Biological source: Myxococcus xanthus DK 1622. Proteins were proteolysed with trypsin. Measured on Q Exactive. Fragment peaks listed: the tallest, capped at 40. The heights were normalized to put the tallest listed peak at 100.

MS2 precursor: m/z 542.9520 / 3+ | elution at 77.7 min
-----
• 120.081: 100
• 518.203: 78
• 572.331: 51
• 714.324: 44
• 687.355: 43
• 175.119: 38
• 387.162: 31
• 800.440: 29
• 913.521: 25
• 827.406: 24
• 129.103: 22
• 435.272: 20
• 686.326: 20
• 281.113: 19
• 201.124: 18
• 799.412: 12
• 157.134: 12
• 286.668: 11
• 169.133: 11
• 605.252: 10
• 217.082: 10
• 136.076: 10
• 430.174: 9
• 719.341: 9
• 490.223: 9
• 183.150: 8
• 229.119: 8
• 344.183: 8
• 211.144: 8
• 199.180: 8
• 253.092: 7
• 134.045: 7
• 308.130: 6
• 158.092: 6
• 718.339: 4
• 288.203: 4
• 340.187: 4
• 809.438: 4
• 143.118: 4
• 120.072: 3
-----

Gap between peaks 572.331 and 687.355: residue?
Gap: 115.024 | Match: aspartate (D) | Residue mass: 115.027

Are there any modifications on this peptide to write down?
No modifications to list.

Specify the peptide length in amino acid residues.
It has 13 residues.

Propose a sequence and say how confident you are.
* RDDMPVLIDHFLR (firm)

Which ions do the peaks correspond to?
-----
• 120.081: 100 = imm(F)
• 518.203: 78 = b4
• 572.331: 51 = y4
• 714.324: 44 = b6
• 687.355: 43 = y5
• 175.119: 38 = y1
• 387.162: 31 = b3
• 800.440: 29 = y6
• 913.521: 25 = y7
• 827.406: 24 = b7
• 129.103: 22 = unknown
• 435.272: 20 = y3
• 686.326: 20 = a6
• 281.113: 19 = unknown
• 201.124: 18 = internal ID-CO
• 799.412: 12 = a7
• 157.134: 12 = unknown
• 286.668: 11 = y4++
• 169.133: 11 = unknown
• 605.252: 10 = unknown
• 217.082: 10 = unknown
• 136.076: 10 = unknown
• 430.174: 9 = unknown
• 719.341: 9 = unknown
• 490.223: 9 = unknown
• 183.150: 8 = unknown
• 229.119: 8 = internal ID
• 344.183: 8 = y5++
• 211.144: 8 = unknown
• 199.180: 8 = unknown
• 253.092: 7 = internal DH
• 134.045: 7 = unknown
• 308.130: 6 = b5++
• 158.092: 6 = y1-NH3
• 718.339: 4 = unknown
• 288.203: 4 = y2
• 340.187: 4 = unknown
• 809.438: 4 = unknown
• 143.118: 4 = unknown
• 120.072: 3 = unknown
-----

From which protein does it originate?
Sigma-54 dependent transcriptional regulator, Fis family (MXAN_3381, Q1D6Z5), residues 380 to 392.

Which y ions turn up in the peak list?
y1, y2, y3, y4, y5, y6 and y7.